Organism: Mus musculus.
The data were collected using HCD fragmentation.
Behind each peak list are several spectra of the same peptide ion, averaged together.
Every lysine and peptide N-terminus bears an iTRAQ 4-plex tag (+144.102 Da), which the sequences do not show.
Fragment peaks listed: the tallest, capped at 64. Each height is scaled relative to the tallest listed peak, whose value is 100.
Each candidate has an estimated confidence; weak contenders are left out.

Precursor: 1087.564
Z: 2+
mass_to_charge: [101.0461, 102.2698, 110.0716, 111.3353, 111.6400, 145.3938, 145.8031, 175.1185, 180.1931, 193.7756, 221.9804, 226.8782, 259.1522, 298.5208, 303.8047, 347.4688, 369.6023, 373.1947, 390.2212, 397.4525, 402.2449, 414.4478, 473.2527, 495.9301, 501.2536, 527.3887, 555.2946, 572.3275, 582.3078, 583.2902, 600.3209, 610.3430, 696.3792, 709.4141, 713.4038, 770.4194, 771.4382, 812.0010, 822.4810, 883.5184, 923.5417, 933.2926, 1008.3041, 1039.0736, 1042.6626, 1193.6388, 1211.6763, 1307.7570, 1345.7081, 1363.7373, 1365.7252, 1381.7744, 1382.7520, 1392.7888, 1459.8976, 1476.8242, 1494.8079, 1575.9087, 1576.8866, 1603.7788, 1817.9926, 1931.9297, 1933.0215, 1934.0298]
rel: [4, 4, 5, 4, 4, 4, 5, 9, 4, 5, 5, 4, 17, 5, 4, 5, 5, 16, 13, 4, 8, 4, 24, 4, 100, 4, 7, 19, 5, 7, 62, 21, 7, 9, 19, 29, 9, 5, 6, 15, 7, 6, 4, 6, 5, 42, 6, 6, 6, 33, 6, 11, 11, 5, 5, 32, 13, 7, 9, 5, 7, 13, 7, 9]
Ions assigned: immonium H = 110.0716, y1 = 175.1185, b1 = 259.1522, b2 = 373.1947, y3 = 402.2449, b3 = 501.2536, a4 = 572.3275, b4-18 = 582.3078, b4-17 = 583.2902, b4 = 600.3209, y5 = 610.3430, b5-17 = 696.3792, y6 = 709.4141, b5 = 713.4038, b6 = 770.4194, b7 = 883.5184, y8 = 923.5417, y12-98 = 1193.6388, y14-98 = 1363.7373, y15-98 = 1476.8242, y18-98 = 1817.9926
Best candidate: NNQVLGIGSGS[Phospho]TIVHAVQR, 0.50; else NNQVLGIGS[Phospho]GSTIVHAVQR, 0.45
Positional isomers that this scan does not fully resolve.
Source protein: Ribose-5-phosphate isomerase (Rpia, P47968)
Residues: 89-107